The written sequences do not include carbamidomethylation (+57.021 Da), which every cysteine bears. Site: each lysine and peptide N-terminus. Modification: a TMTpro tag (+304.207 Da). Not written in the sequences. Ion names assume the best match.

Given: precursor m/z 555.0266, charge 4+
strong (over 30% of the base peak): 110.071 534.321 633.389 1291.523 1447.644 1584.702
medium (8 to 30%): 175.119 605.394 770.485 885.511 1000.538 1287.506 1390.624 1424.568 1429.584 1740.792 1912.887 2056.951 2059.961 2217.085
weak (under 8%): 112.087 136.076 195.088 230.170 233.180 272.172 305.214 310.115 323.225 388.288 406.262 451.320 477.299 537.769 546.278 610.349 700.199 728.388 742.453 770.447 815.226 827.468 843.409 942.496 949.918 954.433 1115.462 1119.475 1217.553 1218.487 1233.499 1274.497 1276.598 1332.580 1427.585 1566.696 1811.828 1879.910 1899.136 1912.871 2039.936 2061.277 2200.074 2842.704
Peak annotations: 110.07 Imm-H, 112.09 Imm-R-NH3, 136.08 Imm-Y, 175.12 y(1)+, 195.09 int HG, 305.21 whole tag, 310.12 int HGD, 406.26 b(1)+, 477.30 b(2)+, 534.32 b(3)+, 605.39 a(4)+, 633.39 b(4)+, 742.45 a(5)+, 770.45 b(5)+, 770.49 y(3)+, 827.47 b(6)+, 885.51 y(4)+, 942.50 b(7)+, 1000.54 y(5)+, 1217.55 b(9)+, 1332.58 b(10)+, 1390.62 y(8)+, 1429.58 b(11)-H2O+, 1447.64 y(9)+, 1566.70 y(10)-H2O+, 1584.70 y(10)+, 1740.79 y(12)+, 1811.83 y(13)+, 1879.91 b(12)+, 2217.09 precursor+
Putative peptide: TAGVHGDCDDDKYR
Conf.: confident, 99%
Calculated mass: 2216.0777 Da
Mass error: -0.2 ppm
Matched intensity: 74%
Cleavages seen: 12 of 13
Species: Rattus norvegicus
Neutral mass: 2216.077 Da

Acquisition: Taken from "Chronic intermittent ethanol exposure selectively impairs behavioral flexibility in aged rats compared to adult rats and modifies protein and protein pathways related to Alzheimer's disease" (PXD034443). Sampled organism(s): Rattus norvegicus. Conditions of this sample: material: hippocampus; time: young adult (8 weeks old at start); tmt mix: ethanol gavage and water gavage rats; fraction: 16. Digestion of the proteins employed trypsin. Note that the instrument was Q Exactive HF.